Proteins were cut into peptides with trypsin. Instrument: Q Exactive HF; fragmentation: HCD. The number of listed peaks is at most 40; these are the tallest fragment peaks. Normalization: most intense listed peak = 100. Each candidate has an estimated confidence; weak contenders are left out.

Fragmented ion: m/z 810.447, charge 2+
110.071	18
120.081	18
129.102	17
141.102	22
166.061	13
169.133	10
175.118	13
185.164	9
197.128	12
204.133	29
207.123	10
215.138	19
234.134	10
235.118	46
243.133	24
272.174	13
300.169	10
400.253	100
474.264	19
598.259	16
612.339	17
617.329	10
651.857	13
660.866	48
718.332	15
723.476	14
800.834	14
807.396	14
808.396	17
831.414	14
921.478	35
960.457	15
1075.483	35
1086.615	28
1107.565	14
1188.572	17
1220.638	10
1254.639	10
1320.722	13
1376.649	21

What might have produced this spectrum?
IWPHSEFPLIPVGK
Confidence in the match: very high

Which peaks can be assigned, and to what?
110.071 is immonium H, 120.081 is immonium F, 129.102 is y1-H2O, 169.133 is internal PV-CO, 197.128 is internal PV, 204.133 is y2, 207.123 is internal PH-CO, 235.118 is internal PH, 272.174 is a2, 300.169 is b2, 400.253 is y4, 598.259 is internal PHSEF, 612.339 is y11 2+, 651.857 is y12-H2O 2+, 660.866 is y12 2+, 723.476 is y7, 1086.615 is y10, 1107.565 is b9, 1220.638 is b10, 1320.722 is y12

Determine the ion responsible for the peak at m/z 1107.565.
Peak at m/z 1107.565, assigned b9: the first 9 residues (IWPHSEFPL), charge 1+.

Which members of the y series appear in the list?
y2, y4, y7, y10, y11 and y12.